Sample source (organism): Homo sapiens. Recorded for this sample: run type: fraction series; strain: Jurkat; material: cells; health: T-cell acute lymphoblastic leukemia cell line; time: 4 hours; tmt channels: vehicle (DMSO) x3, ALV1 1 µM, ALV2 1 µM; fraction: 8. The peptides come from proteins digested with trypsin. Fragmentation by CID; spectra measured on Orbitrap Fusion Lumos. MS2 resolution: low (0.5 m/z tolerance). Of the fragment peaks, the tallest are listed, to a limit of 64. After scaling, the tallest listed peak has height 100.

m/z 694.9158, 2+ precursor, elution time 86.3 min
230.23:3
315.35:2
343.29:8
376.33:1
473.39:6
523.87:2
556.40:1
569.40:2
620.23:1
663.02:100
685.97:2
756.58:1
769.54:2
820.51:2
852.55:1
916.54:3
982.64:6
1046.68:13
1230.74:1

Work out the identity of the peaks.
y1 +K[TMT6plex]	376.33
y2 +P	473.39
y5 +SLM[Oxidation]	820.51
y7 +PE	1046.68
y7^2+	523.87
b1 +[TMT6plex]-L	343.29
b3 +PE	569.40
b5 +SL	769.54
b6 +M[Oxidation]	916.54
a1	315.35
precursor-18^2+	685.97

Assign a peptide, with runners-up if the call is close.
[TMT6plex]-LPESLM[Oxidation]PK[TMT6plex], probability 99%

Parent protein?
RalBP1-associated Eps domain-containing protein 1 (REPS1, Q96D71), residues 363 to 370.